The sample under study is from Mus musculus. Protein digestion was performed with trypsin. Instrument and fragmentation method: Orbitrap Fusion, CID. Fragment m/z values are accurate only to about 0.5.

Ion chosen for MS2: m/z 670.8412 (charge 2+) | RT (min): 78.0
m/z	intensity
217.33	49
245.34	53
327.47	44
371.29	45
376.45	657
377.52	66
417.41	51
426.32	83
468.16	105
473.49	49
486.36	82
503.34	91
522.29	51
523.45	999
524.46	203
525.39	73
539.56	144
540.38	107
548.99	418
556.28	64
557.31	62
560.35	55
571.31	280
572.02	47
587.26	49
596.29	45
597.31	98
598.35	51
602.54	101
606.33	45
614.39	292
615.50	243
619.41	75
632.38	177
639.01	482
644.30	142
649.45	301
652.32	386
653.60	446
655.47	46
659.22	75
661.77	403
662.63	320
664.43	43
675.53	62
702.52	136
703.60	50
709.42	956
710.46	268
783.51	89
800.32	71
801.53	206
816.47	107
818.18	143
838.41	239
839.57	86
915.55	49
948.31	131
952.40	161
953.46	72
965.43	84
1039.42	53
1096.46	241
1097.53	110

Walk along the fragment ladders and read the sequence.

The neutral mass of the precursor (m/z 670.8412, 2+) is 1339.668 Da.

y ladder from the C-terminus, baseline water + proton = 19.018:
y1 376.45: +357.43 = K(+229.16)
y2 523.45: +147.00 = F
y3 652.32: +128.87 = E
y4 709.42: +57.10 = G
y5 838.41: +128.99 = E
y6 952.40: +113.99 = N
y7 1039.42: +87.02 = S
y8 1096.46: +57.04 = G
Interval from the last y ion to the full peptide (MH+): 244.22 = maybe D + E, or F + P, or L/I + M, or M(+15.99) + P; order not shown

The b series goes from the N-terminus, and its starting value is a proton (1.007):
b(n) 503.34: +502.33 = an unread stretch
b(n) 632.38: +129.04 = E
b(n) 818.18: +185.80 = maybe W, or A + D, or E + G, or S + V; order not shown
b(n) 965.43: +147.25 = F
The last b ion falls 357.23 short of MH+ minus water, which corresponds to K(+229.16)

Putting the steps together: {244.22}GSNEGEFK(+229.16). This is not a full sequence.

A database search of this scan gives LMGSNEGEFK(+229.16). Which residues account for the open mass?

244.22 = LM (calculated 244.125)
The whole peptide comes to 1339.664 Da, against 1339.668 measured.

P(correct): 99%
Fragment assignments: 371.29 b4-H2O | 376.45 y1 | 377.52 y1 M+1 | 503.34 b5 | 523.45 y2 | 524.46 y2 M+1 | 548.99 y8^2 | 614.39 y9^2 or b6-H2O | 632.38 b6 | 652.32 y3 | 661.77 precursor-H2O^2 | 709.42 y4 | 710.46 y4 M+1 | 800.32 b8-H2O | 818.18 b8 | 838.41 y5 | 839.57 y5 M+1 | 948.31 b9-NH3 | 952.40 y6 | 953.46 y6 M+1 | 965.43 b9 | 1039.42 y7 | 1096.46 y8 | 1097.53 y8 M+1